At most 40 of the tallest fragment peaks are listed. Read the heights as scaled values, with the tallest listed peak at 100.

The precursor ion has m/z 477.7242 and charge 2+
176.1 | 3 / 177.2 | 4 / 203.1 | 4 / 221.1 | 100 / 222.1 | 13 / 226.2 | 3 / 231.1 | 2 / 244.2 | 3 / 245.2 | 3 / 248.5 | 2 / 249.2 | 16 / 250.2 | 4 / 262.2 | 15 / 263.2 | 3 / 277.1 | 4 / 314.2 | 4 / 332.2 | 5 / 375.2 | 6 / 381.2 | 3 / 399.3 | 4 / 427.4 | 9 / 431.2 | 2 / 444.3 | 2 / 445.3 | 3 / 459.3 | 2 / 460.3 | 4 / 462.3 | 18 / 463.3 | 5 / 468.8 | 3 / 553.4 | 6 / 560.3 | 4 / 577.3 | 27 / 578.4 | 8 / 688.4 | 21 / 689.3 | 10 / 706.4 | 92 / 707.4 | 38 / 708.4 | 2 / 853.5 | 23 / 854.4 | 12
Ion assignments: 262.2 = y2 +DK, 375.2 = y3 +L, 462.3 = y4 +S, 577.3 = y5 +D, 706.4 = y6 +E, 853.5 = y7 +F, 427.4 = y7^2+, 249.2 = b2 +TF, 244.2 = y2-18, 245.2 = y2-17, 444.3 = y4-18, 445.3 = y4-17, 560.3 = y5-17, 688.4 = y6-18, 231.1 = b2-18, 221.1 = a2, 468.8 = p-18^2+, 463.3 = y4 13C, 578.4 = y5 13C, 707.4 = y6 13C, 854.4 = y7 13C
Best match: TFEDSLDK
Confidence: firm
Modified residues: none | Theoretical neutral mass: 953.4342 Da | Share of listed intensity explained: 83% | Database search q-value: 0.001 | Residues the ladder does not order: D7-K8

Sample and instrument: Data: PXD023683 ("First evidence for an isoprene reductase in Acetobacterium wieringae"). The digestion used trypsin. The fragmentation method was HCD, and the measurements were made on Orbitrap Fusion Lumos. Expect fragment mass errors of up to 0.5 m/z.